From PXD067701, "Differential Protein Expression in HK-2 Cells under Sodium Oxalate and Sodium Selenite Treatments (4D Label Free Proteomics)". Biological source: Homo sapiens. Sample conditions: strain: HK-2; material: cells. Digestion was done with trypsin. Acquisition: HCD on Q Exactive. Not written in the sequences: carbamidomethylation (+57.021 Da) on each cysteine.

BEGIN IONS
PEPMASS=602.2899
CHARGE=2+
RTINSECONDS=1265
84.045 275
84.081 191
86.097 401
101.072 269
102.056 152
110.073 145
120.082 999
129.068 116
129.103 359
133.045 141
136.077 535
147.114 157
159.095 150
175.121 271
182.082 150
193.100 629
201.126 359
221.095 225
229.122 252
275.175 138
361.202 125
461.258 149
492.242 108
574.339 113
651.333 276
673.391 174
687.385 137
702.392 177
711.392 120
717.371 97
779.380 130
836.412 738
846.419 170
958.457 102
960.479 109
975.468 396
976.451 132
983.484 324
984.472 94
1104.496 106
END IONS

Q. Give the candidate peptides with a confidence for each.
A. VEEEEQVWR, strong, 90%

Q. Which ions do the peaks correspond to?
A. y1 175.121, y2 361.202, y5 717.371, y6 846.419, y7 975.468, y8 1104.496, b2 229.122, a2 201.126, imm. E-H2O 84.045, imm. Q 101.072, imm. E 102.056, imm. W 159.095

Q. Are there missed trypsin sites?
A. None.